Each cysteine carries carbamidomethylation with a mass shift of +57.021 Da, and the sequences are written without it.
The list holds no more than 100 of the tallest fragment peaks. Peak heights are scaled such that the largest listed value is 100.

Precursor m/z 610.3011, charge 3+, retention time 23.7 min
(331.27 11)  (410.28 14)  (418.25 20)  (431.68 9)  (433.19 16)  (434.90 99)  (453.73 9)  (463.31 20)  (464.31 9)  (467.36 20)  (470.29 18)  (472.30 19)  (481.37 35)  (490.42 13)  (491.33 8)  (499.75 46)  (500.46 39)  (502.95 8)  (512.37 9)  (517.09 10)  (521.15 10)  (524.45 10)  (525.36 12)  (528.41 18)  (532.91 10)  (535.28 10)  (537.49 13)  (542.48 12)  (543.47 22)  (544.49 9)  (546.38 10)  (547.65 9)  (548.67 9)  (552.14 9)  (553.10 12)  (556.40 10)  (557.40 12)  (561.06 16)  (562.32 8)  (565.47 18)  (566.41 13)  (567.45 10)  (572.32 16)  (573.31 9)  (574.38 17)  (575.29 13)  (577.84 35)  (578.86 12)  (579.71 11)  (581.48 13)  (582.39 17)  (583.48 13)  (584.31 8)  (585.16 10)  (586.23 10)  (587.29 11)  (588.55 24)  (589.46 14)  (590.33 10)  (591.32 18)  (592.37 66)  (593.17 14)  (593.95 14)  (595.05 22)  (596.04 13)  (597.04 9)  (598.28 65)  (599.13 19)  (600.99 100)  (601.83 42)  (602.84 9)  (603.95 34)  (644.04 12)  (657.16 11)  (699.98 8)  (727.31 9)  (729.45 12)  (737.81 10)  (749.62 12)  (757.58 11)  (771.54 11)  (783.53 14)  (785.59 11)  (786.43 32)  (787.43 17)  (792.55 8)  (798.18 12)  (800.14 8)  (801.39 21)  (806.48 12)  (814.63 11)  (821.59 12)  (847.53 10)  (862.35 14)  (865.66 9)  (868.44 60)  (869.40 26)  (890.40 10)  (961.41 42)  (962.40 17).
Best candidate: VSTSHSGSFAPNNPDLAK (very high, 99%)
Modifications: none; Elemental formula: C78H121N23O28; Calculated monoisotopic mass: 1827.8751 Da; Intensity explained: 21%; Peptide ends: one end was not made by the enzyme; Order not fixed by the main ion series: S2-H5, S6-F9, P11-N13, P14-D15, A17-K18
Interpreted peaks:
- 331.27: y3+ +LAK
- 868.44: y8+
- 434.90: y8++
- 470.29: y9++ +A
- 865.66: y17++
- 512.37: b5+
- 890.40: b9+
- 961.41: b10+ +A
- 481.37: b10++
- 644.04: b13++ +PNN
- 806.48: b16++ +PDL
- 771.54: y15++ or y7+
- 869.40: y8+ 13C
- 962.40: b10+ 13C

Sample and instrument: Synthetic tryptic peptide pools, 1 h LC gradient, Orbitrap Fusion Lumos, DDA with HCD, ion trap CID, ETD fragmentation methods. Fragmentation was done with CID. Fragment masses are of low resolution, good to about 0.5 m/z. These are synthetic peptides, not a digest.